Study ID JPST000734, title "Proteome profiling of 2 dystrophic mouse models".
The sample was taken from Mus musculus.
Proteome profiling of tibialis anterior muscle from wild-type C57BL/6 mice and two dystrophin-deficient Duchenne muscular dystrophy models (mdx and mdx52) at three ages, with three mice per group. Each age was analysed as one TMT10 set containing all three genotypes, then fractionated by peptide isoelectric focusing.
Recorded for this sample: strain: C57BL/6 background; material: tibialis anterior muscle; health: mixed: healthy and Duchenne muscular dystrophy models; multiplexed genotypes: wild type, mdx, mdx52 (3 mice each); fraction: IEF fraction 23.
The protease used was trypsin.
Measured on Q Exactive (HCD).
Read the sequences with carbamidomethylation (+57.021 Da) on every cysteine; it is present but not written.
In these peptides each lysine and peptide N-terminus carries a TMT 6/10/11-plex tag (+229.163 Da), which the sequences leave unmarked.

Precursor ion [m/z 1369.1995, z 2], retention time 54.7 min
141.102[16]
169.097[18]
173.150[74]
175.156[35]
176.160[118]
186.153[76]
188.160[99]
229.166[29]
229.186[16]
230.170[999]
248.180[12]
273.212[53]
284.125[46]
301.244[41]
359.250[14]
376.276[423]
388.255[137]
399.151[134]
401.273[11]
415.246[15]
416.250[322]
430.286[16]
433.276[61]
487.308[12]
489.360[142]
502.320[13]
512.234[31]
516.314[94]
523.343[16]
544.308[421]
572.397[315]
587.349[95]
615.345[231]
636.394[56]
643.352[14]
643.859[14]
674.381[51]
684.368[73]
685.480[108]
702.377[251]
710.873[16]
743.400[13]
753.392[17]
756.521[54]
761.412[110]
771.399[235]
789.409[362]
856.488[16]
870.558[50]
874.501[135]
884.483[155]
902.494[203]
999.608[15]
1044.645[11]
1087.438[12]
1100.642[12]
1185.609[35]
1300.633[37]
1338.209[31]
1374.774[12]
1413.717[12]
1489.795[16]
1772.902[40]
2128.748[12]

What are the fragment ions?
230.170 [tag ion], 376.276 [y1], 544.308 [b2], 789.409 [b5], 416.250 [b1], 572.397 [y3-CH4SO], 702.377 [b4], 771.399 [b5-H2O], 615.345 [b3], 902.494 [b6], 884.483 [b6-H2O], 489.360 [y2], 388.255 [a1], 874.501 [a6], 399.151 [PADD internal], 761.412 [a5], 685.480 [y4-CH4SO], 587.349 [a3], 516.314 [a2], 684.368 [b4-H2O], 636.394 [y3], 756.521 [y5-CH4SO], 674.381 [a4], 870.558 [y6-CH4SO], 284.125 [PAD internal], 1300.633 [b10], 1185.609 [b9], 512.234 [PADDL internal], 169.097 [PA internal], 141.102 [PA-CO internal], 710.873 [y10-NH3^2], 999.608 [y7-CH4SO], 359.250 [y1-NH3], 1413.717 [b11]

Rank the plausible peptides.
WQASSLPADDLCTENAIM(+15.99)LK
Est. probability: 99%

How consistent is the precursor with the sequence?
Theoretical m/z 1369.2007; mass error -0.9 ppm.

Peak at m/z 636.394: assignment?
The identity of the m/z 636.394 peak is y3: the last 3 residues (MLK), charge 1+.

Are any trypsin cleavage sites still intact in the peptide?
Missed sites: 0.